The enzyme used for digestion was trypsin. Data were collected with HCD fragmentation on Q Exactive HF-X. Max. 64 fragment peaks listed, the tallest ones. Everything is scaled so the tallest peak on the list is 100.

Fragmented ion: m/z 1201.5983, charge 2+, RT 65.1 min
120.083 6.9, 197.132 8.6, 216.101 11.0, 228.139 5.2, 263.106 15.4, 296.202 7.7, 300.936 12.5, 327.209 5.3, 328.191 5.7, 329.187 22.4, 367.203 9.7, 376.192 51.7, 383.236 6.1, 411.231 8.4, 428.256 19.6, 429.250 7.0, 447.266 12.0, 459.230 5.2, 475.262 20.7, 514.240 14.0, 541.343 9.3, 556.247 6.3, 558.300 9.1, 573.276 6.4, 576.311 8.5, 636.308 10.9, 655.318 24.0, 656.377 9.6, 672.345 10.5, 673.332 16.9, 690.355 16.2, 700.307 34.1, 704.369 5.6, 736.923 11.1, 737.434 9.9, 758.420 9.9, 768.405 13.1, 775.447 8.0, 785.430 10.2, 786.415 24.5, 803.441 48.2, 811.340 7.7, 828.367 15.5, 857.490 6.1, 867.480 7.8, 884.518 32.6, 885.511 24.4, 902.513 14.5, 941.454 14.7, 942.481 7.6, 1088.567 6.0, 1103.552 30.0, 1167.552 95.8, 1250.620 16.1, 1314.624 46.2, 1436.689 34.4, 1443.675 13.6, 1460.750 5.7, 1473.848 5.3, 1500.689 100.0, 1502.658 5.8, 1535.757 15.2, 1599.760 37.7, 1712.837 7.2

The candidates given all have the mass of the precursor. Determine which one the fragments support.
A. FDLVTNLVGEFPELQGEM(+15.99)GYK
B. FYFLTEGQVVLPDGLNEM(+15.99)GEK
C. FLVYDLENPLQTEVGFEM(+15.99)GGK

Final answer: A, FDLVTNLVGEFPELQGEM(+15.99)GYK. The counts of b and y ions that match are 18 for A, 1 for B and 0 for C.

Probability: 99%
Assignments:
mz,ion
120.083,immonium F
216.101,internal TN
228.139,internal NL
263.106,b2+
327.209,internal NLV
328.191,internal DLV
329.187,internal TNL
367.203,y3+
376.192,b3+
428.256,internal LVTN
447.266,a4+
475.262,b4+
514.240,y4+
558.300,b5-H2O+
576.311,b5+
636.308,y6-CH4SO+
672.345,b6-H2O+
673.332,b6-NH3+
690.355,b6+
700.307,y6+
775.447,a7+
785.430,b7-H2O+
786.415,b7-NH3+
803.441,b7+
811.340,y7-NH3+
828.367,y7+
902.513,b8+
941.454,y8+
1103.552,y10-CH4SO+
1167.552,y10+
1250.620,y11-CH4SO+
1314.624,y11+
1436.689,y13-CH4SO+
1443.675,y12+
1500.689,y13+
1535.757,y14-CH4SO+
1599.760,y14+
1712.837,y15+